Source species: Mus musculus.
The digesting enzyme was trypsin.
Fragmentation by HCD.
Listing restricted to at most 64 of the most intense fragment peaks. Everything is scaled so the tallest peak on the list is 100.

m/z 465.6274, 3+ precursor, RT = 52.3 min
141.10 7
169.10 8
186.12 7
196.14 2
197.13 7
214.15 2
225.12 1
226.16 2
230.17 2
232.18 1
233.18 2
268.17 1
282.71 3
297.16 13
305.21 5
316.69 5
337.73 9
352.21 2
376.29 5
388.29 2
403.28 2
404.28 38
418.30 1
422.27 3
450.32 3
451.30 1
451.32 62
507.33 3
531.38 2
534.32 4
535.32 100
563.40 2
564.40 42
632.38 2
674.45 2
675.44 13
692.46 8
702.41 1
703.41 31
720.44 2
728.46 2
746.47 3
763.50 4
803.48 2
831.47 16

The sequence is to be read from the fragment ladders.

Neutral mass 1393.860 Da (precursor m/z 465.6274, 3+).

The y-ion series, read from the C-terminus, with a start of 19.018 (water plus a proton):
y1 451.32: +432.30 = K(+304.21)
y2 564.40: +113.08 = L/I
y3 692.46: +128.06 = Q
y4 763.50: +71.04 = A
Taking the last y ion from MH+ leaves 631.37 = an open gap

b series (read from the N-terminus; start 1.007, a proton):
b1 404.28: +403.27 = V with the terminal +304.21
b2 535.32: +131.04 = M
b3 632.38: +97.06 = P
b4 703.41: +71.03 = A
b5 831.47: +128.06 = Q
Step from the last b ion to MH+ less water: 545.39 = possibly K(+304.21) + L/I

The matched peptide reads [+304.2071]-VMPAQLK[+304.2071] and has a calculated mass of 1393.861 Da. The ladders do not distinguish L from I.

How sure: 99%
Marked peaks:
  141.10 int. PA-CO
  169.10 int. PA
  226.16 y1(2+)
  282.71 y2(2+)
  297.16 int. PAQ
  305.21 tag ion
  376.29 a1
  404.28 b1
  422.27 y5-NH3(2+)
  451.32 y1
  507.33 a2
  535.32 b2
  564.40 y2
  632.38 b3
  674.45 y3-H2O
  675.44 y3-NH3
  692.46 y3
  703.41 b4
  746.47 y4-NH3
  763.50 y4
  803.48 a5
  831.47 b5